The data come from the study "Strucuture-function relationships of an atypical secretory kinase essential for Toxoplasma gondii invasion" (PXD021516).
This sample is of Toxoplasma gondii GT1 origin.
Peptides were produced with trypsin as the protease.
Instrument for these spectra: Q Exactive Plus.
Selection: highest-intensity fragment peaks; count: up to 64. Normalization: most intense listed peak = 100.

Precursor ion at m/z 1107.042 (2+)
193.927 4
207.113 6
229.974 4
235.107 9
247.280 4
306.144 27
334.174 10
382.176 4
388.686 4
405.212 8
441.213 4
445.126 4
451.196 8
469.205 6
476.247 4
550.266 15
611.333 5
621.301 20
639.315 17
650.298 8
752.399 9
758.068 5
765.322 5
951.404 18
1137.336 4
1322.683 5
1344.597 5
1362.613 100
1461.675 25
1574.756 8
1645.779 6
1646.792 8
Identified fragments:
650.298  y_6
765.322  y_7
951.404  y_8
1362.613  y_12
1461.675  y_13
1574.756  y_14
1645.779  y_15
235.107  b_2
306.144  b_3
469.205  b_4
639.315  b_6
752.399  b_7
1344.597  y_12-18
451.196  b_4-18
550.266  b_5-18
621.301  b_6-18
207.113  a_2
441.213  a_4
334.174  internal AYV
382.176  internal FAY
405.212  internal AYVA
1646.792  y_15 M+1
Potential peptides: {"SFAYVAIVPNTVWDESETGK": "very high"}
Modified residues: none; Share of listed intensity explained: 88%